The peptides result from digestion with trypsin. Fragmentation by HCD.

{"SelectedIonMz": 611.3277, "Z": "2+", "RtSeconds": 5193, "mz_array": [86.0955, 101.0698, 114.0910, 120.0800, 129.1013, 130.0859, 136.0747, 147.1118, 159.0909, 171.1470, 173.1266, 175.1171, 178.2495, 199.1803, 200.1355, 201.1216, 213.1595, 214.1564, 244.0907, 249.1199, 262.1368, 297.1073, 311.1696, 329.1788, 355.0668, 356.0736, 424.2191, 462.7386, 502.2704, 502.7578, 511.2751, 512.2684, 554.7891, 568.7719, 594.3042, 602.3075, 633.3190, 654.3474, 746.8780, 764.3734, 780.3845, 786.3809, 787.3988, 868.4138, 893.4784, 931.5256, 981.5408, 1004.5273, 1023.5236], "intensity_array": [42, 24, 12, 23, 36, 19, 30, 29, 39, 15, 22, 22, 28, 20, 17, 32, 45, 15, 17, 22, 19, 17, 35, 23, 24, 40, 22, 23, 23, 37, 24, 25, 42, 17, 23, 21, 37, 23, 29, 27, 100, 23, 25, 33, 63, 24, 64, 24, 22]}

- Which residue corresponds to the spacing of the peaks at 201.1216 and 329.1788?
  The step is 128.0572; glutamine (Q) has residue mass 128.0586 and matches it.

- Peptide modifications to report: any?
  No modifications to list.

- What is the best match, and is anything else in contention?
  LSQIFNEKDK (0.99)

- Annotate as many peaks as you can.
  147.1118: y1+
262.1368: y2+
633.3190: y5+
780.3845: y6+
893.4784: y7+
511.2751: y8++
554.7891: y9++
201.1216: b2+
329.1788: b3+
129.1013: y1-H2O+
130.0859: y1-NH3+
502.2704: y8-H2O++
502.7578: y8-NH3++
311.1696: b3-H2O+
173.1266: a2+
602.3075: prec-H2O++
244.0907: internal NE
86.0955: imm(L/I)
101.0698: imm(Q)
120.0800: imm(F)

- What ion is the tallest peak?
  You are looking at y6+ at m/z 780.3845, which corresponds to the last 6 residues (FNEKDK), charge 1+.

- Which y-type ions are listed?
  y1, y2, y5, y6, y7, y8 and y9.

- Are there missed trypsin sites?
  After K8; 1 in total.